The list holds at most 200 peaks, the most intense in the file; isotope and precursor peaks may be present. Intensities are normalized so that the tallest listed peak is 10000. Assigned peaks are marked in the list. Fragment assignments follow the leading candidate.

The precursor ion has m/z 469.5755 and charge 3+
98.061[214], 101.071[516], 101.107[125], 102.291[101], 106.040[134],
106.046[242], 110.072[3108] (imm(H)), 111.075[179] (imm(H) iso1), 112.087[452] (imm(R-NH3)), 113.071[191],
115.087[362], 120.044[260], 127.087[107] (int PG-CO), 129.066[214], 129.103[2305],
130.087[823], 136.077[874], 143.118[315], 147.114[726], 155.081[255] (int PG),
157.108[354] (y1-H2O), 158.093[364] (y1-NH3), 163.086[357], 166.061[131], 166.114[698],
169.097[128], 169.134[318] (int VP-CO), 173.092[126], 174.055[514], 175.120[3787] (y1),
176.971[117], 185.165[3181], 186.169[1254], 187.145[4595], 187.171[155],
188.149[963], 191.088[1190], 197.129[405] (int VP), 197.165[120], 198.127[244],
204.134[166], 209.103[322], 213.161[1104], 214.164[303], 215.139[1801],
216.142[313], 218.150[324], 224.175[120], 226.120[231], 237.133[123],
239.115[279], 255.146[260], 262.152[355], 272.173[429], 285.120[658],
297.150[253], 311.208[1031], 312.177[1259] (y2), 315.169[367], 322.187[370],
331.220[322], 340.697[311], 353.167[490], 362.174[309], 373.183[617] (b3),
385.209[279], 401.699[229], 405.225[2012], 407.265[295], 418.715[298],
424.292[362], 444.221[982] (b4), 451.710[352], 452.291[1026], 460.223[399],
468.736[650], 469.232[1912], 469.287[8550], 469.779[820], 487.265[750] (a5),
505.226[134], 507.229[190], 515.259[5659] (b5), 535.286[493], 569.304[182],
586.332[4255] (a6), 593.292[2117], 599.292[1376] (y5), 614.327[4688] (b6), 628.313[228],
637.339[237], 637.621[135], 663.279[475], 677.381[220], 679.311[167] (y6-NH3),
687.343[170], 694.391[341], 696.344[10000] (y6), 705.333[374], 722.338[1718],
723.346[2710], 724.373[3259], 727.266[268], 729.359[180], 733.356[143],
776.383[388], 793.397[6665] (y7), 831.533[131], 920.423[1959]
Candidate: RTDAAVPPGTEHR 99%
Modifications: none; Intensity explained: 41%; Species: Streptomyces rimosus

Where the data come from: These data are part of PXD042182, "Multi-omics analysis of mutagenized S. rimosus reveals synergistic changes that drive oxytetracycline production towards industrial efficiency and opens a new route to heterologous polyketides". Sample source (organism): Streptomyces rimosus subsp. rimosus. Experimental condition: material: cells. The sample was digested using trypsin. MS instrument: Q Exactive HF. Multiply charged fragments may be listed at their singly charged m/z, since the data were charge-deconvoluted.